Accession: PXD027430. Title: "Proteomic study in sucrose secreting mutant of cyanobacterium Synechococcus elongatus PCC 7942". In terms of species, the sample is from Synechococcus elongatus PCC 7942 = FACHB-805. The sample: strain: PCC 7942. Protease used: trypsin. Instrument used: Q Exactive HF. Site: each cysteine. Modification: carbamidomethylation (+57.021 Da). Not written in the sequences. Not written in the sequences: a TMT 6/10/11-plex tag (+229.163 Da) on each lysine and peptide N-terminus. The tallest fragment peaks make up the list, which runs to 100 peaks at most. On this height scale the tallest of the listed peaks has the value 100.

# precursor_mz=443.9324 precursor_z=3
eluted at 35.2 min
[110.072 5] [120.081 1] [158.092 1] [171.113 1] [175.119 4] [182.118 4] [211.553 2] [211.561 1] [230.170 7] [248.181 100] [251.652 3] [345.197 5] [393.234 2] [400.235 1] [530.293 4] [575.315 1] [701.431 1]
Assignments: 110.072 [imm. H] | 158.092 [y1-NH3] | 175.119 [y1] | 230.170 [tag ion] | 393.234 [b1] | 530.293 [b2] | 701.431 [y6]
Matches:
1. YHVTLQIAR, probability 0.90
Mods: only the fixed ones
Molecular formula: C58[13C]4H101N16[15N]O15
Theoretical neutral mass: 1328.7768 Da
Share of listed intensity explained: 17%
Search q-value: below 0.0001
From protein: DNA-directed RNA polymerase subunit omega (rpoZ, Q31MH9)
Residues: 27-35
Taxon: Synechococcus elongatus
Observed mass: 1328.775 Da